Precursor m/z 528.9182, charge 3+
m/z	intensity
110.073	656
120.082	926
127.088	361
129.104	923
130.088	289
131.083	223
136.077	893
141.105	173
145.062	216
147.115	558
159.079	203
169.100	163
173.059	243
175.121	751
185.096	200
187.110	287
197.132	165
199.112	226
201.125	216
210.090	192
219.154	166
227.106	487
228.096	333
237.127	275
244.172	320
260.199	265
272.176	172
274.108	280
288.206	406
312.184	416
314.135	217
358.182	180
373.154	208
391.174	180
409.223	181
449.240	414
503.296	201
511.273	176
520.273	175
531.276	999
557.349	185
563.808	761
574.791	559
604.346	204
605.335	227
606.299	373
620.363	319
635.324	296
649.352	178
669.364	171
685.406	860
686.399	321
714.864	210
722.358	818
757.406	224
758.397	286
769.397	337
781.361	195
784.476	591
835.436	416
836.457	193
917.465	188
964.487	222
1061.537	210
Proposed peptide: DGTYSPEISWHHR
P(correct): 99%
Chemical formula: C70H97N21O22
Calculated monoisotopic mass: 1583.7117 Da
Bond coverage: 11 of 12
Protein match: Phosphatidylserine synthase 1 (PTDSS1, P48651)
Protein positions: 421-433
Stretches of unproven order: D1-G2
Fragment matches:
  175.121 y1 +R
  312.184 y2 +H
  449.240 y3 +H
  635.324 y4 +W
  722.358 y5 +S
  835.436 y6 +I
  964.487 y7 +E
  1061.537 y8 +P
  531.276 y8^2+
  574.791 y9^2+ +S
  173.059 b2 +DG
  274.108 b3 +T
  409.223 y6-H2O^2+
  145.062 a2
  110.073 imm. H
  136.077 imm. Y

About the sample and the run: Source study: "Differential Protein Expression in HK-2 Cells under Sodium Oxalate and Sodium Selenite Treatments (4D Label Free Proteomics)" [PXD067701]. This one is from Homo sapiens. Proteolysis was carried out with trypsin. Acquisition details: instrument Q Exactive, fragmentation HCD.